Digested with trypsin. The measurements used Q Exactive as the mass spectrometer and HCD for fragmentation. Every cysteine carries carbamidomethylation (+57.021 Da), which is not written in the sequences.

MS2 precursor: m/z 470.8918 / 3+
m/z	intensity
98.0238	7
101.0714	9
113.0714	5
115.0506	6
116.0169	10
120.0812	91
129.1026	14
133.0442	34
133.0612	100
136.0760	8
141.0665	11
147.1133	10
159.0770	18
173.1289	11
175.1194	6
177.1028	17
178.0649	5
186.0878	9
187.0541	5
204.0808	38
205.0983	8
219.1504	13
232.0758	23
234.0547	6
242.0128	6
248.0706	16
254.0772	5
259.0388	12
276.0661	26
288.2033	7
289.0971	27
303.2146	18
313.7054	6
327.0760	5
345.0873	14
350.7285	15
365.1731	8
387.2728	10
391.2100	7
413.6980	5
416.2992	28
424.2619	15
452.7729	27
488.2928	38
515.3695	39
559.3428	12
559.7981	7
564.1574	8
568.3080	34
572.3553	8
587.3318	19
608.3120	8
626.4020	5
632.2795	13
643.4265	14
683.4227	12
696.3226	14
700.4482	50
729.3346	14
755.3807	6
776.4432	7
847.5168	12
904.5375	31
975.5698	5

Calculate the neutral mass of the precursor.
The calculation (m/z − 1.00728) × 3 returns 1409.654 Da.

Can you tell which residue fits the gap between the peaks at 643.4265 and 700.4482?
Peak-to-peak difference 57.0217; matches glycine (G), residue mass 57.0215.

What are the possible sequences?
DCCAGFGQVIRK
Conf.: high

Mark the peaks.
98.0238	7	?
101.0714	9	immonium Q
113.0714	5	?
115.0506	6	?
116.0169	10	?
120.0812	91	immonium F
129.1026	14	y1-H2O
133.0442	34	immonium C(cam)
133.0612	100	?
136.0760	8	?
141.0665	11	?
147.1133	10	y1
159.0770	18	?
173.1289	11	?
175.1194	6	?
177.1028	17	internal-GF-CO
178.0649	5	?
186.0878	9	internal-GQ
187.0541	5	?
204.0808	38	internal-CA-CO
205.0983	8	internal-GF
219.1504	13	?
232.0758	23	internal-CA
234.0547	6	?
242.0128	6	?
248.0706	16	a2
254.0772	5	?
259.0388	12	?
276.0661	26	b2
288.2033	7	?
289.0971	27	internal-CAG
303.2146	18	y2
313.7054	6	y5-NH3++
327.0760	5	?
345.0873	14	?
350.7285	15	y6++
365.1731	8	?
387.2728	10	?
391.2100	7	?
413.6980	5	?
416.2992	28	y3
424.2619	15	y7++
452.7729	27	y8++
488.2928	38	y9++
515.3695	39	y4
559.3428	12	?
559.7981	7	y10-NH3++
564.1574	8	b5
568.3080	34	y10++
572.3553	8	?
587.3318	19	?
608.3120	8	?
626.4020	5	y5-NH3
632.2795	13	?
643.4265	14	y5
683.4227	12	y6-NH3
696.3226	14	?
700.4482	50	y6
729.3346	14	?
755.3807	6	?
776.4432	7	?
847.5168	12	y7
904.5375	31	y8
975.5698	5	y9

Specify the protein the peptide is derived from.
Non-specific lipid transfer protein GPI-anchored 6 (LTPG6, F4I082, Arabidopsis thaliana), residues 57 to 68; it is shared, with other genes numbering 2.

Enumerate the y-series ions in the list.
y1, y2, y3, y4, y5, y6, y7, y8, y9 and y10.

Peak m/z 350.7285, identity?
m/z 350.7285 is due to y6++, that is, the last 6 residues (GQVIRK), charge 2+.

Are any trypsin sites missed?
1, C-terminal to R11.